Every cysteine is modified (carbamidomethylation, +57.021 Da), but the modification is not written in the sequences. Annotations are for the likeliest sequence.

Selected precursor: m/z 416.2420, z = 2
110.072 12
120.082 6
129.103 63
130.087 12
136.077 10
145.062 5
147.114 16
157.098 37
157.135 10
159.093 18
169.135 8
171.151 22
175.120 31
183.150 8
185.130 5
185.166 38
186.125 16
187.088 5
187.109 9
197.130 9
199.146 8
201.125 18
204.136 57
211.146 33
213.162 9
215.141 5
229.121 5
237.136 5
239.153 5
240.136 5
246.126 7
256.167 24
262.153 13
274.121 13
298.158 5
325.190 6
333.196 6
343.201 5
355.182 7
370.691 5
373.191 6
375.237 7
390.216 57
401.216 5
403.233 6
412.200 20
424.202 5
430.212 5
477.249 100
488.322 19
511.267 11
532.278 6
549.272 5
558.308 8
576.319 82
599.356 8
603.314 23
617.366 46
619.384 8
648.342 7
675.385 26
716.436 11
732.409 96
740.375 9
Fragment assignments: {"a2": 129.103, "y1-NH3": 130.087, "y1": 147.114, "b2": 157.098, "immonium W": 159.093, "internal VV-CO": 171.151, "y2-H2O": 186.125, "y2-NH3": 187.109, "internal VV": 199.146, "y2": 204.136, "internal SW-CO": 246.126, "b3": 256.167, "internal SW": 274.121, "internal GVVS": 343.201, "y3-NH3": 373.191, "y3": 390.216, "internal VSWG": 430.212, "y4": 477.249, "y5-H2O": 558.308, "y5": 576.319, "y6": 675.385, "y7": 732.409}
Best candidate: VGVVSWGK
Chance of being right: 99%
Mods: none
Molecular formula: C39H62N10O10
Calculated monoisotopic mass: 830.4650 Da
Bond coverage: 7 of 7
Protein match: Serine protease 33 (PRSS33, Q8NF86)
Species: Homo sapiens
Observed mass: 830.469 Da

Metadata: The sample under study is from Homo sapiens. Fragmentation was carried out by HCD.